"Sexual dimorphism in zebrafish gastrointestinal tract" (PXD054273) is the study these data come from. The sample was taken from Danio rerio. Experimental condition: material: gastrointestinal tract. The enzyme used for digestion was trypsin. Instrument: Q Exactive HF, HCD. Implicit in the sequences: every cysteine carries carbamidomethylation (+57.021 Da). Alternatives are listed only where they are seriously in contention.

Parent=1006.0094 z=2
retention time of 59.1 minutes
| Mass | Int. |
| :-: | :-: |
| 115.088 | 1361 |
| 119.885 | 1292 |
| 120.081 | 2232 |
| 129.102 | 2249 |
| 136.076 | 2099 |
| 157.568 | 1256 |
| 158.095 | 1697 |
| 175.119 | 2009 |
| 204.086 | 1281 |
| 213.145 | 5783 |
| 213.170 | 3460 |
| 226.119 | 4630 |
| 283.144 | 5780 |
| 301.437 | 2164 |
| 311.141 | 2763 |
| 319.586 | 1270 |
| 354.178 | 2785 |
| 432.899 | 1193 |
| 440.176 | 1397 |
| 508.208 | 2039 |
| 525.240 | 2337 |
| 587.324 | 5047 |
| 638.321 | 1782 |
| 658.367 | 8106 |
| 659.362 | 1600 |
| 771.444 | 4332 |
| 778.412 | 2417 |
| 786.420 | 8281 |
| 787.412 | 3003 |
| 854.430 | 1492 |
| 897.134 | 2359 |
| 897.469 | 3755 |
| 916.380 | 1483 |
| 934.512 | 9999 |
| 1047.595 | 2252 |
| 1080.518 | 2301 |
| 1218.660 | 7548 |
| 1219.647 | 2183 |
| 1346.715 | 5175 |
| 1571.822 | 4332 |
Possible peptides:
  FYEPQQGNIYIAGQNIR - 0.99
Modified residues: none
Calculated monoisotopic mass: 2009.9959 Da
Organism: Danio rerio
Residues whose order the peaks leave open: F1-Y2, P4-Q5, G7-N8, G13-I16
Annotated peaks: 120.081 is immonium F; 136.076 is immonium Y; 158.095 is y1-NH3; 175.119 is y1; 226.119 is PQ internal; 283.144 is a2; 311.141 is b2; 354.178 is PQQ internal; 440.176 is b3; 525.240 is PQQGN internal; 587.324 is y5; 638.321 is PQQGNI internal; 658.367 is y6; 771.444 is y7; 786.420 is y14²⁺; 934.512 is y8; 1047.595 is y9; 1218.660 is y11; 1346.715 is y12; 1571.822 is y14